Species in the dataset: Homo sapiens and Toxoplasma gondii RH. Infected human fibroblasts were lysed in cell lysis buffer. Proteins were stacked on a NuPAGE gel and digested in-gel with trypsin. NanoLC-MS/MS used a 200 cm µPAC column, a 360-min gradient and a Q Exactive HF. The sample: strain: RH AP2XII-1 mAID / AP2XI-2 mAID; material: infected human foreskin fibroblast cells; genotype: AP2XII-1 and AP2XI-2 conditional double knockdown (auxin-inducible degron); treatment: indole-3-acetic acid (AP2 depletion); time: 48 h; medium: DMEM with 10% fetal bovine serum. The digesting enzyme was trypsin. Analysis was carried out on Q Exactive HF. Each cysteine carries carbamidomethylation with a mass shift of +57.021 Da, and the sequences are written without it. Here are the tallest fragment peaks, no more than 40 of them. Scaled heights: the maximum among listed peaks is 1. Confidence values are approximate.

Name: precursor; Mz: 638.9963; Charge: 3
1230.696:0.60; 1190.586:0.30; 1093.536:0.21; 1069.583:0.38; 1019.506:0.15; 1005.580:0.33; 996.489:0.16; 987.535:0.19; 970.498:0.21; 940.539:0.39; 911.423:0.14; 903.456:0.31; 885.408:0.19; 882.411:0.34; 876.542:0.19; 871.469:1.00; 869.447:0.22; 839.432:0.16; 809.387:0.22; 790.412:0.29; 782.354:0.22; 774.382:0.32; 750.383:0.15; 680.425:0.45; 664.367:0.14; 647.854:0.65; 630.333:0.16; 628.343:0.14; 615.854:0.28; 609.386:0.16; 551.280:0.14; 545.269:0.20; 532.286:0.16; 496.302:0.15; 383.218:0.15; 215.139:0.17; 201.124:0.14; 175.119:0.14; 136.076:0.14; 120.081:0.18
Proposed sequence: LEGFSSPQEM[+15.9949]LALLAHR - 0.99
PTMs: oxidation on M10 | Molecular formula: C84H135N23O26S | Matched intensity: 38% | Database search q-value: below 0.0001
Identified fragments:
175.119 → y1 +R
383.218 → y3 +AH
496.302 → y4 +L
609.386 → y5 +L
680.425 → y6 +A
940.539 → y8 +M[+15.9949]L
1069.583 → y9 +E
647.854 → y11^2 +PQ
876.542 → y8-64
1230.696 → y11-64
615.854 → y11-64^2
215.139 → a2
120.081 → imm F